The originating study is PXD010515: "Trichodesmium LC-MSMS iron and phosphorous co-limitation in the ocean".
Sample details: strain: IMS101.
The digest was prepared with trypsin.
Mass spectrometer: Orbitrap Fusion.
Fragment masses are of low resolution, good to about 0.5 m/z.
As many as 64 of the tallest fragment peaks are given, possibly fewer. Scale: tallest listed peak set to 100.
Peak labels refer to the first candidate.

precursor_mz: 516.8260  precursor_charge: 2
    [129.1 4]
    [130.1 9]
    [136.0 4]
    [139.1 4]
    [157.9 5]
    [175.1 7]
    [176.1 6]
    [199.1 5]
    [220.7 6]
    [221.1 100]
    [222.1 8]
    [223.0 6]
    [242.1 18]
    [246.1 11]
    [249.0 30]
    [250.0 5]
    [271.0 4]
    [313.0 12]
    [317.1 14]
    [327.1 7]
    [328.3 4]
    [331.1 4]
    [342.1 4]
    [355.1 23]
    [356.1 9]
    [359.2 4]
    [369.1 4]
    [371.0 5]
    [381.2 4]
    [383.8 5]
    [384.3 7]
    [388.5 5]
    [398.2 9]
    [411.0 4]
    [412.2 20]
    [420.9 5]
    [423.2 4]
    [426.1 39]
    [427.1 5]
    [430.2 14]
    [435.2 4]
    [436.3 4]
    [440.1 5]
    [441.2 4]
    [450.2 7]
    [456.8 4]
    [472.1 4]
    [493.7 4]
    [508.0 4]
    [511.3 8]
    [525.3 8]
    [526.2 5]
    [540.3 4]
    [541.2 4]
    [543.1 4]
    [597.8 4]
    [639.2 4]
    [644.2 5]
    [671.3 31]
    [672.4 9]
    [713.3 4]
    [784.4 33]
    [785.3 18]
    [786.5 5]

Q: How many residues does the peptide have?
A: The peptide has 10 residues.

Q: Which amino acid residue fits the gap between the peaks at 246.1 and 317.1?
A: The residue matching the gap of 71.0 is alanine (A), residue mass 71.0.

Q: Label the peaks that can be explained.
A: 246.1 -> y2 | 317.1 -> y3 | 430.2 -> y4 | 671.3 -> y7 | 784.4 -> y8 | 249.0 -> b2 | 412.2 -> y4-H2O | 525.3 -> y5-H2O | 472.1 -> b5-H2O | 221.1 -> a2 | 672.4 -> y7 M+1 | 785.3 -> y8 M+1

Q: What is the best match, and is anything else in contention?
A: TFLGAIIAVK
Estimated probability: 99%

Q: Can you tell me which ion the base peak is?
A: The annotation at m/z 221.1 is a2, which stands for the first 2 residues (TF), charge 1+, minus CO.

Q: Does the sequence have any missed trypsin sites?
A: None.

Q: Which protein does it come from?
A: PhoH-like protein (Tery_2538, Q111T4), residues 141 to 150.

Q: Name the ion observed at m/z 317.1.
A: m/z: 317.1 | Ion: y3 | Description: the last 3 residues (AVK), charge 1+